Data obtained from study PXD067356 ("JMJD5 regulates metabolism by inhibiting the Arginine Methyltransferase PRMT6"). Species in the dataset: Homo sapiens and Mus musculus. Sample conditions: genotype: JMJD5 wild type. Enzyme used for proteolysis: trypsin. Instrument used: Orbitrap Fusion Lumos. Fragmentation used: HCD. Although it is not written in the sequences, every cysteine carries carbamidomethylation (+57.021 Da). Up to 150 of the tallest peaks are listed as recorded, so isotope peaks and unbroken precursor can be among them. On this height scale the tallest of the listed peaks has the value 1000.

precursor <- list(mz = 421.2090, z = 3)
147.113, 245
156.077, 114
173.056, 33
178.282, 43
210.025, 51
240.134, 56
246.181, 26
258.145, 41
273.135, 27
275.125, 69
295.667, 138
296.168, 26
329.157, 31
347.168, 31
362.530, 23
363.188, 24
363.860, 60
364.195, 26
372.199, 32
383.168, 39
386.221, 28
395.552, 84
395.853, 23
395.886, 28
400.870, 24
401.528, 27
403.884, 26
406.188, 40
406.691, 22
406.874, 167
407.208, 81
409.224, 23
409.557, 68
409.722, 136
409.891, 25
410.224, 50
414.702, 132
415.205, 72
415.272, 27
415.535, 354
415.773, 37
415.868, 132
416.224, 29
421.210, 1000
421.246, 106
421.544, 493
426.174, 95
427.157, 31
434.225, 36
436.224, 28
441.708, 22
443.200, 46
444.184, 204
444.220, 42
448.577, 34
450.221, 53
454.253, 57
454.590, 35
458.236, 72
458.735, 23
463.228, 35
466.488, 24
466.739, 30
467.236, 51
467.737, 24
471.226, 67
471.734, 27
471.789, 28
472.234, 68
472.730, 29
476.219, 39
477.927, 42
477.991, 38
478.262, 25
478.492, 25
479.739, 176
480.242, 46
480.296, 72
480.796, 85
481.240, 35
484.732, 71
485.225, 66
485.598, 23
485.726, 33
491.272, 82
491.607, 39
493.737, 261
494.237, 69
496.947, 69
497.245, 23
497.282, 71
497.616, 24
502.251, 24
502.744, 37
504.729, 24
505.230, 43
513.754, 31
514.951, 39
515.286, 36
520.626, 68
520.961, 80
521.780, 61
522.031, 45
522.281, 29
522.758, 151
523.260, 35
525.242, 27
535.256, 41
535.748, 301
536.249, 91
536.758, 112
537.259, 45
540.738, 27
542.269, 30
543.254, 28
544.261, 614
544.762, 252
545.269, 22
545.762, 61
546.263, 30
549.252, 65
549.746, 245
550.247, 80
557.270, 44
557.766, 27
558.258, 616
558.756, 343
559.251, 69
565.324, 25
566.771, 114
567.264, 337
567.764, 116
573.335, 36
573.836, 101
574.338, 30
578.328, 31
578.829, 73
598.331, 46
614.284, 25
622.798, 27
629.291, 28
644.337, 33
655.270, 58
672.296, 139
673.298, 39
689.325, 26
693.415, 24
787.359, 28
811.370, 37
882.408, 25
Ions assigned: 147.113 [y(1)] | 363.188 [y(3)] | 434.225 [y(4)] | 295.667 [y(5)(2+)] | 409.722 [y(7)(2+)] | 467.236 [y(8)(2+)] | 363.860 [y(9)(3+)] | 173.056 [b(1)] | 329.157 [b(2)] | 444.184 [b(3)] | 557.270 [b(4)] | 672.296 [b(5)] | 414.702 [b(6)(2+)] | 450.221 [b(7)(2+)] | 493.737 [b(8)(2+)] | 558.258 [b(9)(2+)] | 258.145 [y(2)-18] | 156.077 [b(2)-18(2+)] | 426.174 [b(3)-18] | 427.157 [b(3)-17] | 655.270 [b(5)-17] | 811.370 [b(6)-17] | 406.188 [b(6)-17(2+)] | 882.408 [b(7)-17] | 441.708 [b(7)-17(2+)] | 484.732 [b(8)-18(2+)] | 485.225 [b(8)-17(2+)] | 549.252 [b(9)-18(2+)] | 549.746 [b(9)-17(2+)] | 415.535 [precursor-17(3+)] | 421.210 [precursor(3+)] | 444.220 [internal RASE] | 296.168 [y(5)(2+)+i] | 364.195 [y(9)(3+)+i] | 406.691 [b(6)-17(2+)+i] | 410.224 [y(7)(2+)+i] | 415.205 [b(6)(2+)+i] | 415.868 [precursor-17(3+)+i] | 421.544 [precursor(3+)+i] | 467.737 [y(8)(2+)+i] | 485.726 [b(8)-17(2+)+i] | 494.237 [b(8)(2+)+i] | 550.247 [b(9)-17(2+)+i] | 558.756 [b(9)(2+)+i] | 673.298 [b(5)+i]
Putative peptide: [Carbamyl]-ERDLDRASEK
Confidence: leaning, 80%
Other contenders: anything else - doubtful, 20%